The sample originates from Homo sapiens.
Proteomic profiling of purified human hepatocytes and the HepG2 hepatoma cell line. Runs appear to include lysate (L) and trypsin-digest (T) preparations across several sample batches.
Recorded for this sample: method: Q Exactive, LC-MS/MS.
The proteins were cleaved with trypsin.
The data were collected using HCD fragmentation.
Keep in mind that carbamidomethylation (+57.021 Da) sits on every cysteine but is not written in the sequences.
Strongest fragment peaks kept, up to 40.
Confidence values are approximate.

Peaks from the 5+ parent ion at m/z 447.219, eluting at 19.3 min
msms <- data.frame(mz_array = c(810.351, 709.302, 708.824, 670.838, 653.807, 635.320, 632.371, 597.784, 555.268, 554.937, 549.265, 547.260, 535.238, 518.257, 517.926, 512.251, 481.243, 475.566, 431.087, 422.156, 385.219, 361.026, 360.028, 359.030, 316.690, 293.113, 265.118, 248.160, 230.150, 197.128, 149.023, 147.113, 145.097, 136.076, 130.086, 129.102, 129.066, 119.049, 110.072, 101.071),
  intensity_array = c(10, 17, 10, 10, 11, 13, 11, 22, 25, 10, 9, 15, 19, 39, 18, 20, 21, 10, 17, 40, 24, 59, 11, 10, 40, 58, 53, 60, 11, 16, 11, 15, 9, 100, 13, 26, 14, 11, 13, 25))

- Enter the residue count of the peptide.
  It has 19 residues.

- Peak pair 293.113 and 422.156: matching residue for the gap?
  The step is 129.043; glutamate (E) has residue mass 129.043 and matches it.

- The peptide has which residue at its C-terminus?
  The residue is lysine (K).

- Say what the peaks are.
  147.113 → y1+
248.160 → y2+
632.371 → y5+
316.690 → y5++
635.320 → y11++
670.838 → y12++
481.243 → y13+++
293.113 → b2+
422.156 → b3+
535.238 → b4+
129.102 → y1-H2O+
130.086 → y1-NH3+
230.150 → y2-H2O+
265.118 → a2+
129.066 → int AG
385.219 → int DLR
101.071 → Q immonium
110.072 → H immonium
136.076 → Y immonium

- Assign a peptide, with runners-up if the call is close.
  YEELQQTAGRHGDDLRN(+0.98)TK
Chance of being right: 99%

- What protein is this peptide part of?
  Keratin, type II cytoskeletal 5 (KRT5, P13647), residues 365 to 383.

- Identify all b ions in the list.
  b2, b3 and b4.

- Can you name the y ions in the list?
  y1, y2, y5, y11, y12 and y13.

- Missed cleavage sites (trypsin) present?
  2, after R10 and R16.